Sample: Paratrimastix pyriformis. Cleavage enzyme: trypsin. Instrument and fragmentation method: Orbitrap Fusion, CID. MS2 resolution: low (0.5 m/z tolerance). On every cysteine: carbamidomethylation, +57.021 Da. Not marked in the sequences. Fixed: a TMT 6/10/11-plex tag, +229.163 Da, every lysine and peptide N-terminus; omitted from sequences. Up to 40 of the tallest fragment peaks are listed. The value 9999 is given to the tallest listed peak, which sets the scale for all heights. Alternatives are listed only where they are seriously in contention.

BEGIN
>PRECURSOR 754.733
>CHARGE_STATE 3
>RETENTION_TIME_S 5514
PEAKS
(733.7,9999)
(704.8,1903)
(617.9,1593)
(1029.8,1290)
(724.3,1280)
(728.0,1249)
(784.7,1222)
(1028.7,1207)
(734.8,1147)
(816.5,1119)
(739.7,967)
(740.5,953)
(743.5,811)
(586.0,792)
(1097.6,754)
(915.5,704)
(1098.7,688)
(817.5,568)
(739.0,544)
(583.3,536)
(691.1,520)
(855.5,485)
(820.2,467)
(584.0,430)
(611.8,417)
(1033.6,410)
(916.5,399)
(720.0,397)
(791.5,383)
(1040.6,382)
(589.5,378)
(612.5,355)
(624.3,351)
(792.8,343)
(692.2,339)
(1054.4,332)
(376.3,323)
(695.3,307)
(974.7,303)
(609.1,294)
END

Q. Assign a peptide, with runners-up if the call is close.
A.
  QMIVDVIHGGQACM(ox)TK [99%]

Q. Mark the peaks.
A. y1 at 376.3, y3 at 624.3, y5 at 855.5, y7 at 1040.6, y8 at 1097.6, y9++ at 617.9, y11++ at 724.3, b5 at 816.5, b6 at 915.5, b7 at 1028.7, b8++ at 583.3, b9++ at 611.8, b11++ at 704.8, b12++ at 739.7, b5 isotope at 817.5, b6 isotope at 916.5

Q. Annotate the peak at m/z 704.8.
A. m/z 704.8 is labelled b11++, which refers to the first 11 residues (QMIVDVIHGGQ), charge 2+.